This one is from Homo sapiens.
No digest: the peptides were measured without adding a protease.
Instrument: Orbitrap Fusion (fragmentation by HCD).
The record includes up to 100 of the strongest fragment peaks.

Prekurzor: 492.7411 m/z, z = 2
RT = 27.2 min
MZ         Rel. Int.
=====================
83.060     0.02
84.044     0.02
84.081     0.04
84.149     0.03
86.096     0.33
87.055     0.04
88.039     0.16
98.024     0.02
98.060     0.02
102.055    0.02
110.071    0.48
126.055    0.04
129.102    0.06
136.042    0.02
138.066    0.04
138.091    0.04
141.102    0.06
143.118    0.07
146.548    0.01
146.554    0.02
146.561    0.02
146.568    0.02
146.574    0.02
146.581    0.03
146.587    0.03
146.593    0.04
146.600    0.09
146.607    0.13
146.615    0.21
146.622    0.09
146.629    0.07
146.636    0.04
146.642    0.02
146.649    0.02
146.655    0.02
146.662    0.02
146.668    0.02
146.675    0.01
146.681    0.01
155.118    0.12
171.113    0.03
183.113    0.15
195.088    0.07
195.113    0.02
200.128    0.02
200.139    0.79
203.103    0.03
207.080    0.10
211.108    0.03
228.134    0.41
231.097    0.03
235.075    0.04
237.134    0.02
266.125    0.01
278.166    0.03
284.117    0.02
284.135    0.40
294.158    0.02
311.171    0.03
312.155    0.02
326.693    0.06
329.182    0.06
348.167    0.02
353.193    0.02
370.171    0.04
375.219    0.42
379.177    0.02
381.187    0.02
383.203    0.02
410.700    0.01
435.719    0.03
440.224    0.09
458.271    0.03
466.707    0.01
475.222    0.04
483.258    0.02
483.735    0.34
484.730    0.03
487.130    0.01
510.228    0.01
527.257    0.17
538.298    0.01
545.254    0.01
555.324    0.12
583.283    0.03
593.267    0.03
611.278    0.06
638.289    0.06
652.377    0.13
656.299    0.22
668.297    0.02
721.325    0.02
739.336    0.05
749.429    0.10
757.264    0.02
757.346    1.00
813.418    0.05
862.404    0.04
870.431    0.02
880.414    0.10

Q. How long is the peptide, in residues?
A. 10 amino acid residues.

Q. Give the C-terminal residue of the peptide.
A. Alanine, written A.

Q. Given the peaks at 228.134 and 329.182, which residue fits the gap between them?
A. The distance between the peaks is 101.048, which fits the residue mass of threonine (T), 101.048.

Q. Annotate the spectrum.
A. y3 +HGA (284.135) | y4 +V (383.203) | y5 +G (440.224) | y6 +S (527.257) | y7 +E (656.299) | y8 +T (757.346) | y8 2+ (379.177) | y9 +L (870.431) | y9 2+ (435.719) | b2 +NL (228.134) | b3 +T (329.182) | b5 +ES (545.254) | y3-H2O (266.125) | y7-H2O (638.289) | y8-H2O (739.336) | y8-H2O 2+ (370.171) | b2-NH3 (211.108) | b3-H2O (311.171) | b3-NH3 (312.155) | b8-H2O 2+ (410.700) | a1 (87.055) | a2 (200.139) | p-H2O 2+ (483.735) | int HG (195.088) | int TE-CO (203.103) | int TE (231.097) | int VH (237.134) | int GVH (294.158) | int SGVH (381.187) | Imm-E-H2O (84.044) | Imm-L/I (86.096) | Imm-E (102.055) | Imm-H (110.071)

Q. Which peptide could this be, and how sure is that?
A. NLTESGVHGA
Conf.: 0.99